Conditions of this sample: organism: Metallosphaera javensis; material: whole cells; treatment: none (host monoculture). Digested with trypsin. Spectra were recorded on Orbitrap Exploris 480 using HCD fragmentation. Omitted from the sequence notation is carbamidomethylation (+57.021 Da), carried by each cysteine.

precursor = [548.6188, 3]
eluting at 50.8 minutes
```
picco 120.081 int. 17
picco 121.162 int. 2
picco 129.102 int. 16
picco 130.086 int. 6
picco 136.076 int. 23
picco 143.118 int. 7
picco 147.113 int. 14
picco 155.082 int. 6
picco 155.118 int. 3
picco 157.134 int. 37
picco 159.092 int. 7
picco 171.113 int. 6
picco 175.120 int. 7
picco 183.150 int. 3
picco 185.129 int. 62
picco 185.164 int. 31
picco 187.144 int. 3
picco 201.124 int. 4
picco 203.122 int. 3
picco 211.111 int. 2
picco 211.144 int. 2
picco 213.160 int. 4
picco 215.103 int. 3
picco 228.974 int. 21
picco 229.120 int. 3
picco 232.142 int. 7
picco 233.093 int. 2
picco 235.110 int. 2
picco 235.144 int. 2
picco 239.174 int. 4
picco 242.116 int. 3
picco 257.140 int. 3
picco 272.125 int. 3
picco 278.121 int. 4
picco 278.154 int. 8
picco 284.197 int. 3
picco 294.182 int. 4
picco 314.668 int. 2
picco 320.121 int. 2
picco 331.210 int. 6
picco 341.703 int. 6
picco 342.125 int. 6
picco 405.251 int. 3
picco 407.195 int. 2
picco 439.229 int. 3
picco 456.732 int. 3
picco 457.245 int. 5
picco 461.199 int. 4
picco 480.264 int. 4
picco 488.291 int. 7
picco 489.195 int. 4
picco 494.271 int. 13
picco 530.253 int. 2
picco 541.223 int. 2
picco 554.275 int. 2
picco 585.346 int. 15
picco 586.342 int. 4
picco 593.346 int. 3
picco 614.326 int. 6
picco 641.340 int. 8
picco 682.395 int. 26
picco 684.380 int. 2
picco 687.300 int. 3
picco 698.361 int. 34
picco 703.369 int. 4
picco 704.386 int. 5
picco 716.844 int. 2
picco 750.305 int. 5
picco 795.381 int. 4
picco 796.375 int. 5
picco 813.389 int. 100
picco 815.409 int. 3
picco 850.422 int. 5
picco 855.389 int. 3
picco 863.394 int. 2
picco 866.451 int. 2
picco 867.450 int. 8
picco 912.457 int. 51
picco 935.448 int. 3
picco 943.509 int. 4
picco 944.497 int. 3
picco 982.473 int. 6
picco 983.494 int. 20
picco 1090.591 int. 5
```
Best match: VIGM[+15.9949]HFFNPPPLMK, 0.99
Modifications: oxidation on M4; Molecular formula: C78H118N18O17S2; Monoisotopic mass: 1642.8364 Da; Mass error: -1.1 ppm; Bonds covered: 9 of 13; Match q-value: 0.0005; Observed mass: 1642.835 Da; Order taken from the database: V1-I2, G3-M4, F7-N8, P11-L12
Annotated peaks: 120.081 Imm-F, 129.102 y1-H2O, 130.086 y1-NH3, 147.113 y1, 185.164 a2, 213.160 b2, 278.154 y2, 341.703 y6++, 342.125 GM[+15.9949]H internal, 405.251 PPPL internal, 488.291 y4, 489.195 GM[+15.9949]HF internal, 530.253 b9++, 554.275 b5, 585.346 y5, 614.326 y10++, 682.395 y6, 943.509 y8, 1090.591 y9